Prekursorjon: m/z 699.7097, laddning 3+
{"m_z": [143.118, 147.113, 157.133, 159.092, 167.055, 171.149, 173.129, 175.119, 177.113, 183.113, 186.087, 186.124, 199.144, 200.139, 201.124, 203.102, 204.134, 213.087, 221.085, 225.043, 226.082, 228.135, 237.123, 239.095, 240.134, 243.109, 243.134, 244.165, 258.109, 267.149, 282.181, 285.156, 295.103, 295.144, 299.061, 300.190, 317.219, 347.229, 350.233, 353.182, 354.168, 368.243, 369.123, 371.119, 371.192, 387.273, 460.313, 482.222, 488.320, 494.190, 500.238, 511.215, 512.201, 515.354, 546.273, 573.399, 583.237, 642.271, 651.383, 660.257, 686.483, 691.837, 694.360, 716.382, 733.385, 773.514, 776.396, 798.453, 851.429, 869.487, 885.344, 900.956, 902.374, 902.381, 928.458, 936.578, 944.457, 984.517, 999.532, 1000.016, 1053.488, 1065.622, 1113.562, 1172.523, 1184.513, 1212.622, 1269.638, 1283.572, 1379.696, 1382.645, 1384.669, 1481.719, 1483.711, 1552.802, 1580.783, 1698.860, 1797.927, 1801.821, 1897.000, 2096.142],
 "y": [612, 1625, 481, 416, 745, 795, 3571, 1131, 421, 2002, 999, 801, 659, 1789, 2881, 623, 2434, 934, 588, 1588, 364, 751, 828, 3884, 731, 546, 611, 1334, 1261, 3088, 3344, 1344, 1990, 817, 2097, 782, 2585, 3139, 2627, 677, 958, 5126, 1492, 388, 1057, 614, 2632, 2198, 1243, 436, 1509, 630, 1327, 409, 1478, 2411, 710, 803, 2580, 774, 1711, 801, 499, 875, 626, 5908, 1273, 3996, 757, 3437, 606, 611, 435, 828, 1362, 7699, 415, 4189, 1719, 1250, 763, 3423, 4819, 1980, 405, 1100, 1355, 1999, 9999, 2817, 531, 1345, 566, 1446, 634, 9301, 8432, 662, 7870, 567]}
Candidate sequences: {"VTVVFSTVFK[Methyl]DDDDVVIGK": 0.45, "VTVVFSTVFKD[Methyl]DDDVVIGK": 0.10, "VTVVFSTVFKDD[Methyl]DDVVIGK": 0.10, "VTVVFSTVFKDDD[Methyl]DVVIGK": 0.10}
Localization is not certain.
What each peak is (best match): [(1698.86, "y15"), (1797.93, "y16"), (1897.00, "y17"), (173.13, "a2"), (282.18, "b3-H2O"), (201.12, "b2"), (317.22, "y3"), (204.13, "y2"), (183.11, "b2-H2O"), (999.53, "y18(2+)"), (147.11, "y1"), (776.40, "y14(2+)"), (186.12, "y2-H2O"), (300.19, "b3"), (515.35, "y5")]

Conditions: The analysed material came from Homo sapiens. FFPE kidney sections on PEN slides, deparaffinized; glomeruli laser-microdissected; proteins extracted by heating at 98°C in Tris/zwittergent, reduced with TCEP, alkylated with iodoacetamide, digested with trypsin/LysC; label-free LC-MS/MS on Q Exactive. Recorded for this sample: material: kidney glomeruli (laser-microdissected, FFPE biopsy); clinical group: membranous nephropathy. Enzymatic digestion was performed using trypsin. For these measurements the instrument was Q Exactive.